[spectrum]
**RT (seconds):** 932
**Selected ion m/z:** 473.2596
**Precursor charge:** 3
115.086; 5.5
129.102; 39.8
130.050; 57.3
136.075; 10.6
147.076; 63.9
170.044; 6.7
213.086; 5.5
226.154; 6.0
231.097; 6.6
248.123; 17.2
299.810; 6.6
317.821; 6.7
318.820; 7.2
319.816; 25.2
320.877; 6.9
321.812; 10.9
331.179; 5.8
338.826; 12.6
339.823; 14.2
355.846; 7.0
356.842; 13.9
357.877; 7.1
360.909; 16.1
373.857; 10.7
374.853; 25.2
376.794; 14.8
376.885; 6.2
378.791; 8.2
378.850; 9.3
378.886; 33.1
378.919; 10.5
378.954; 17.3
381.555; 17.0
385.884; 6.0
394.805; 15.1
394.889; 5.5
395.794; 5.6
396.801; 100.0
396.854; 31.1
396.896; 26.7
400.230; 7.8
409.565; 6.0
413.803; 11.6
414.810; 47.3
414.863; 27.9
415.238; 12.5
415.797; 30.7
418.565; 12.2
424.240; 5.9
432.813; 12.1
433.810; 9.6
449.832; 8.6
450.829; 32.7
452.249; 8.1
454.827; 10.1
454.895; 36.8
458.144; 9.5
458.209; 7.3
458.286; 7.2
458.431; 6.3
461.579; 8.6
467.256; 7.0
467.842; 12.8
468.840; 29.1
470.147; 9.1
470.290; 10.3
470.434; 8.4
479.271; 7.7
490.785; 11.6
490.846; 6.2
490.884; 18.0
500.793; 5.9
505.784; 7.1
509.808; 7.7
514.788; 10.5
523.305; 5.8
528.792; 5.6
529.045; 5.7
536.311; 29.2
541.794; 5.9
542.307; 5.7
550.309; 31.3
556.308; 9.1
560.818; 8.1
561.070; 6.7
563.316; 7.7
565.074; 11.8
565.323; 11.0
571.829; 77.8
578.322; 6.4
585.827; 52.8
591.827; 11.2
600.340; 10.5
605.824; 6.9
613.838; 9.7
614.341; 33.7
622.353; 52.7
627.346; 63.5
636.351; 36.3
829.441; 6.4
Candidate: GGYRARPAKAAATQ
P(correct): 0.99
Modified residues: none; Precursor mass error: -1.1 ppm; Bonds covered: 7 of 13; Protein's organism: Homo sapiens
Interpreted peaks:
147.076	y1
248.123	y2
331.179	b6++
829.441	b8
479.271	b9++
514.788	b10++
550.309	b11++
585.827	b12++
636.351	b13++
130.050	y1-NH3
231.097	y2-NH3
505.784	b10-H2O++
541.794	b11-NH3++
627.346	b13-H2O++
467.256	prec-H2O+++
136.075	immonium Y

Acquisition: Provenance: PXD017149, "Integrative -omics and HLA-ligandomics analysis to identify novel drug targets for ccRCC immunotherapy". Source organism: Homo sapiens. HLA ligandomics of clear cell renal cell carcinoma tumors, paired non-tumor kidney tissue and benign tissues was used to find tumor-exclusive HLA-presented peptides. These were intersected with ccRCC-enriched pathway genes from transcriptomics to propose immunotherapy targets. The sample: material: tumor tissue; clinical group: clear cell renal cell carcinoma; extract: HLA class II peptides (Tü39 and L243 immunoprecipitation). Proteolytic digestion was not part of the sample preparation. Fragmentation by HCD; spectra measured on LTQ Orbitrap.